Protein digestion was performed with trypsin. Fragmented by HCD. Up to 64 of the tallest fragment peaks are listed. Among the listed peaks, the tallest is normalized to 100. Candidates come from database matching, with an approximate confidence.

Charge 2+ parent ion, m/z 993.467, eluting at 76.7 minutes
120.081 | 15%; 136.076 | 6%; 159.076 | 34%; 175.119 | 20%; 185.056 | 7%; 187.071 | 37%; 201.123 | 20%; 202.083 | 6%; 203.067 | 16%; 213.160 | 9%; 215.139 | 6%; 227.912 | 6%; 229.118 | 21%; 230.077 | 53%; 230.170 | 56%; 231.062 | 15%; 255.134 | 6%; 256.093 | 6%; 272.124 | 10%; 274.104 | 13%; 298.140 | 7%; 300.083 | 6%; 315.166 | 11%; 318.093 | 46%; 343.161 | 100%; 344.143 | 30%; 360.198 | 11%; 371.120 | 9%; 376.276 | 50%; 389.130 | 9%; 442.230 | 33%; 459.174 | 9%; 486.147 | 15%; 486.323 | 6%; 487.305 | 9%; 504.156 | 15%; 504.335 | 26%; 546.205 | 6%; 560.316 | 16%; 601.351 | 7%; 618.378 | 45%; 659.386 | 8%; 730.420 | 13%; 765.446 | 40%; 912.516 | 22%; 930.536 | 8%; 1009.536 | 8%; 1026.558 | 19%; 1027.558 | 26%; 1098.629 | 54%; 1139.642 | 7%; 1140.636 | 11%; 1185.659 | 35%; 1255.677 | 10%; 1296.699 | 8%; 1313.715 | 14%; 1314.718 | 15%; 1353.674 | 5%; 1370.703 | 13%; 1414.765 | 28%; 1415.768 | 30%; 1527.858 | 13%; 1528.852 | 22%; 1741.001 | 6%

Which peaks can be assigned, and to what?
imm F 120.081; a2+ 159.076; b2+ 187.071; intact tag 230.170; b3-H2O+ 256.093; b3+ 274.104; internal SDD-H2O 300.083; internal SDD 318.093; internal DLN 343.161; internal DDL 344.143; b4-H2O+ 371.120; y1+ 376.276; b4+ 389.130; internal DDLD 459.174; b5-H2O+ 486.147; y2-H2O+ 486.323; y2-NH3+ 487.305; b5+ 504.156; y2+ 504.335; y3-NH3+ 601.351; y3+ 618.378; y4+ 765.446; y5+ 912.516; y6-NH3+ 1009.536; y6+ 1026.558; y7+ 1139.642

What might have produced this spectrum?
DASDDLDDLNFFNQK(tmt), 99%

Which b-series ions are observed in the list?
b2, b3, b4 and b5.

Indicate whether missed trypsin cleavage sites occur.
The peptide contains none.

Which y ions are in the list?
y1, y2, y3, y4, y5, y6 and y7.

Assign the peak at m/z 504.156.
Peak at m/z 504.156, assigned b5+: the first 5 residues (DASDD), charge 1+.